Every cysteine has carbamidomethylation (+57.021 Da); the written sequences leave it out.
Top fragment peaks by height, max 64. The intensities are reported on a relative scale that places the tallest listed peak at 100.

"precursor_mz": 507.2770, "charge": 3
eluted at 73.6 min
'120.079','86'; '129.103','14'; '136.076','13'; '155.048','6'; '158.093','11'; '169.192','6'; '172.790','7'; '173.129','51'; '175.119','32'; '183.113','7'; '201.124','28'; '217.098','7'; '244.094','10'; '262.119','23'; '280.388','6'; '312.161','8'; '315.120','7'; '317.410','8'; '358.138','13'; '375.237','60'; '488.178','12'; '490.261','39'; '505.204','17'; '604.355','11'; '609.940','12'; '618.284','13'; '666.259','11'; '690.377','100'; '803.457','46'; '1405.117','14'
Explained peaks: y1 at 175.119, y3 at 375.237, y4 at 490.261, y6 at 690.377, y7 at 803.457, b2 at 262.119, b5 at 505.204, b6 at 618.284, y1-17 at 158.093, b5-17 at 488.178, int(IS-28) at 173.129, int(IS-18) at 183.113, int(IS) at 201.124, int(AGD) at 244.094, int(NAGD) at 358.138, Imm-F at 120.079
Top hit: FNAGDIVISLDSLR 0.99
Error: +3.3 ppm
Backbone bonds with an ion: 8 of 13
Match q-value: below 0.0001
Stretches of unproven order: F1-N2, A3-D5, S9-L10, S12-L13

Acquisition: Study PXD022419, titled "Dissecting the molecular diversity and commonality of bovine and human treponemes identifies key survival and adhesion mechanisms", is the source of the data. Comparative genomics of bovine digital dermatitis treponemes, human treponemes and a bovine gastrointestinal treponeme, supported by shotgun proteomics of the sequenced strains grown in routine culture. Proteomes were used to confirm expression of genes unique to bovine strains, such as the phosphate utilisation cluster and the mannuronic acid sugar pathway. Recorded for this sample: material: cell pellet. The digestion used trypsin. Acquisition was done on Q Exactive.